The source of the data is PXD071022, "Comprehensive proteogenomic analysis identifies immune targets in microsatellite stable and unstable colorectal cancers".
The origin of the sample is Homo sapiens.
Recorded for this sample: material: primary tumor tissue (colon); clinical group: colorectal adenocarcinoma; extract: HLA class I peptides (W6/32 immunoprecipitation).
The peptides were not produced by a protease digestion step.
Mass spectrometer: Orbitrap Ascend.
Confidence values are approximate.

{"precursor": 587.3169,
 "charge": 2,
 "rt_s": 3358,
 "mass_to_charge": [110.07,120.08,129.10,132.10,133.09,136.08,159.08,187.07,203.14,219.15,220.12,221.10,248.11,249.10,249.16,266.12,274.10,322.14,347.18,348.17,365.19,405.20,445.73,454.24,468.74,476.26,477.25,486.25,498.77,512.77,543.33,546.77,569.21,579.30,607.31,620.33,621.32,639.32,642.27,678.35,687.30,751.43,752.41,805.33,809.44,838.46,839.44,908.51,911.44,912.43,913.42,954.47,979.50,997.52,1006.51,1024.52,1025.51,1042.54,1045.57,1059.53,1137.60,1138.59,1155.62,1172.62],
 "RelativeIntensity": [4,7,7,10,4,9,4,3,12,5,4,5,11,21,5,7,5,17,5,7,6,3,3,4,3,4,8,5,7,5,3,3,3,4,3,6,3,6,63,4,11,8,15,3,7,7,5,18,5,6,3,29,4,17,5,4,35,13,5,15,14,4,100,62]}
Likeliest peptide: QHVKYISDAL
How sure: 99%
Also possible: none in contention
Modifications: none
Mass error: +0.2 ppm
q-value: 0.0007
Protein match: Microtubule-actin cross-linking factor 1, isoforms 1/2/3/4/5 (MACF1, Q9UPN3)
Observed mass: 1172.619 Da
Residues the ladder does not order: K4-I6, S7-D8
What each peak is: 132.10 -> y1 | 203.14 -> y2 | 405.20 -> y4 | 809.44 -> y7 | 908.51 -> y8 | 1045.57 -> y9 | 266.12 -> b2 | 365.19 -> b3 | 486.25 -> b8^2 | 1042.54 -> b9 | 248.11 -> b2-H2O | 249.10 -> b2-NH3 | 347.18 -> b3-H2O | 348.17 -> b3-NH3 | 476.26 -> b4-NH3 | 639.32 -> b5-NH3 | 751.43 -> b6-H2O | 752.41 -> b6-NH3 | 838.46 -> b7-H2O | 839.44 -> b7-NH3 | 954.47 -> b8-NH3 | 477.25 -> b8-H2O^2 | 1024.52 -> b9-H2O | 1025.51 -> b9-NH3 | 512.77 -> b9-H2O^2 | 274.10 -> internal SDA | 110.07 -> imm(H) | 136.08 -> imm(Y)